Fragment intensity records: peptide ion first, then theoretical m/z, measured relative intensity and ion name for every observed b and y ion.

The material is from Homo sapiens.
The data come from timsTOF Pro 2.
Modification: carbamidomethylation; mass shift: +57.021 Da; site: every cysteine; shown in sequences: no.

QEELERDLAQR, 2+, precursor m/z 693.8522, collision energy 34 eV
374.215[69%] <y(3)>
387.151[38%] <b(3)>
487.299[67%] <y(4)>
500.235[66%] <b(4)>
602.326[72%] <y(5)>
629.278[41%] <b(5)>
758.427[17%] <y(6)>
785.379[100%] <b(6)>
900.406[62%] <b(7)>
1013.490[17%] <b(8)>
1084.527[95%] <b(9)>
1212.585[36%] <b(10)>

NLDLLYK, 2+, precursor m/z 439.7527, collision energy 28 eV
310.176[100%] <y(2)>
343.161[26%] <b(3)>
423.260[26%] <y(3)>
536.344[16%] <y(4)>
651.371[14%] <y(5)>
764.455[19%] <y(6)>

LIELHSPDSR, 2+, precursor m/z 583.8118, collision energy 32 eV
262.151[100%] <y(2)>
356.218[53%] <b(3)>
474.231[61%] <y(4)>
561.263[83%] <y(5)>
606.361[44%] <b(5)>
693.393[66%] <b(6)>
698.322[81%] <y(6)>
811.406[24%] <y(7)>
940.448[51%] <y(8)>

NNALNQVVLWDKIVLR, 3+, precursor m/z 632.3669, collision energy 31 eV
229.093[73%] <b(2)>
288.203[56%] <y(2)>
300.130[100%] <b(3)>
314.729[57%] <y(5)^2+>
372.242[15%] <y(6)^2+>
413.214[98%] <b(4)>
465.282[96%] <y(7)^2+>
500.355[12%] <y(4)>
521.824[70%] <y(8)^2+>
527.257[14%] <b(5)>
571.358[84%] <y(9)^2+>
620.892[36%] <y(10)^2+>
628.450[94%] <y(5)>
655.316[15%] <b(6)>
684.922[28%] <y(11)^2+>
741.943[27%] <y(12)^2+>
743.477[85%] <y(6)>
798.485[63%] <y(13)^2+>
834.004[48%] <y(14)^2+>
891.025[84%] <y(15)^2+>
929.557[90%] <y(7)>
966.537[32%] <b(9)>
1042.641[58%] <y(8)>
1141.709[53%] <y(9)>
1240.778[15%] <y(10)>
1482.879[38%] <y(12)>

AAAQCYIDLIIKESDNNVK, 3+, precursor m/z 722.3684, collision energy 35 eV
214.119[42%] <b(3)>
246.181[40%] <y(2)>
342.177[17%] <b(4)>
360.224[51%] <y(3)>
467.235[32%] <y(8)^2+>
474.267[8%] <y(4)>
502.208[35%] <b(5)>
523.777[68%] <y(9)^2+>
580.320[52%] <y(10)^2+>
589.294[25%] <y(5)>
636.862[55%] <y(11)^2+>
676.326[41%] <y(6)>
694.375[8%] <y(12)^2+>
750.917[41%] <y(13)^2+>
805.369[26%] <y(7)>
832.449[100%] <y(14)^2+>
903.441[8%] <b(16)^2+>
912.464[48%] <y(15)^2+>
933.464[20%] <y(8)>
976.493[34%] <y(16)^2+>
1012.012[19%] <y(17)^2+>
1046.548[25%] <y(9)>
1047.530[47%] <y(18)^2+>
1119.550[17%] <b(10)>
1159.632[57%] <y(10)>
1232.634[42%] <b(11)>
1272.716[18%] <y(11)>
1387.743[20%] <y(12)>
1500.827[47%] <y(13)>

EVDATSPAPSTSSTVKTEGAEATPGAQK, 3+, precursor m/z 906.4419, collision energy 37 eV
344.145[62%] <b(3)>
415.182[29%] <b(4)>
500.283[27%] <y(5)>
516.230[42%] <b(5)>
603.262[85%] <b(6)>
644.331[45%] <y(13)^2+>
672.367[65%] <y(7)>
693.865[27%] <y(14)^2+>
894.929[55%] <b(18)^2+>
973.987[40%] <y(20)^2+>
1058.032[82%] <y(22)^2+>
1058.511[98%] <y(11)>
1101.548[26%] <y(23)^2+>
1152.072[100%] <y(24)^2+>
1159.559[13%] <y(12)>
1245.104[26%] <y(26)^2+>

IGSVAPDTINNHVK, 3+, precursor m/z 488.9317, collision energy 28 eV
383.240[14%] <y(3)>
413.233[44%] <y(7)^2+>
497.283[100%] <y(4)>
519.272[54%] <y(9)^2+>
554.791[27%] <y(10)^2+>
611.326[15%] <y(5)>
640.330[21%] <b(7)>
724.410[8%] <y(6)>
741.378[21%] <b(8)>
825.458[38%] <y(7)>
940.485[8%] <y(8)>
1037.537[36%] <y(9)>
1108.575[7%] <y(10)>

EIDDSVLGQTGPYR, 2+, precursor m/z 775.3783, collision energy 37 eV
338.182[6%] <y(2)>
435.235[31%] <y(3)>
473.188[12%] <b(4)>
492.257[36%] <y(4)>
560.220[40%] <b(5)>
593.304[23%] <y(5)>
659.288[65%] <b(6)>
721.363[24%] <y(6)>
772.372[24%] <b(7)>
778.384[100%] <y(7)>
829.394[21%] <b(8)>
891.468[63%] <y(8)>
990.537[29%] <y(9)>
1058.500[13%] <b(10)>
1077.569[18%] <y(10)>
1192.596[20%] <y(11)>
1307.623[12%] <y(12)>

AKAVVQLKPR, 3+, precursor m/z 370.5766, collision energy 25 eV
271.176[43%] <b(3)>
400.267[42%] <y(3)>
469.313[73%] <b(5)>
513.351[38%] <y(4)>
641.409[97%] <y(5)>
740.478[100%] <y(6)>

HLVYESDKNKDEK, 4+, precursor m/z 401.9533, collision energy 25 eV
196.095[22%] <y(3)^2+>
251.150[60%] <b(2)>
260.142[12%] <y(4)^2+>
276.155[19%] <y(2)>
350.219[46%] <b(3)>
381.211[42%] <y(6)^2+>
391.182[21%] <y(3)>
438.725[78%] <y(7)^2+>
482.241[38%] <y(8)^2+>
513.282[34%] <b(4)>
519.277[100%] <y(4)>
628.294[41%] <y(10)^2+>
633.320[25%] <y(5)>
642.325[12%] <b(5)>
761.415[58%] <y(6)>

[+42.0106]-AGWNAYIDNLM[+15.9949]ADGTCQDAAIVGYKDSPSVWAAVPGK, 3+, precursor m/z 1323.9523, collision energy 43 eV
301.187[44%] <y(3)>
471.199[11%] <b(4)>
542.236[31%] <b(5)>
671.362[35%] <y(13)^2+>
705.299[24%] <b(6)>
728.409[29%] <y(7)>
752.893[72%] <y(14)^2+>
781.404[66%] <y(15)^2+>
818.383[24%] <b(7)>
830.938[66%] <y(16)^2+>
887.480[100%] <y(17)^2+>
922.999[11%] <y(18)^2+>
1160.537[28%] <b(10)>
1210.599[49%] <y(23)^2+>
1307.573[16%] <b(11)>
1405.660[62%] <y(27)^2+>
1561.801[11%] <y(15)>
1576.737[73%] <y(30)^2+>
1633.279[40%] <y(31)^2+>

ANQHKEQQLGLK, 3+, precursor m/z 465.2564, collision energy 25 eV
260.197[9%] <y(2)>
317.218[64%] <y(3)>
418.704[33%] <b(7)^2+>
430.302[29%] <y(4)>
451.205[43%] <b(4)>
472.282[33%] <y(8)^2+>
540.812[100%] <y(9)^2+>
558.361[41%] <y(5)>
567.786[41%] <b(10)^2+>
579.300[36%] <b(5)>
604.841[59%] <y(10)^2+>
661.862[8%] <y(11)^2+>
686.420[36%] <y(6)>

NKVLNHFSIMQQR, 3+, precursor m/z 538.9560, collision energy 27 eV
342.214[33%] <b(3)>
353.703[37%] <b(6)^2+>
427.238[24%] <b(7)^2+>
431.236[31%] <y(3)>
470.754[52%] <b(8)^2+>
523.764[45%] <y(8)^2+>
562.277[42%] <y(4)>
569.341[38%] <b(5)>
580.785[37%] <y(9)^2+>
637.327[29%] <y(10)^2+>
675.361[14%] <y(5)>
686.861[55%] <y(11)^2+>
706.399[7%] <b(6)>
762.393[100%] <y(6)>
909.461[27%] <y(7)>
940.500[6%] <b(8)>
1046.520[6%] <y(8)>
1160.563[7%] <y(9)>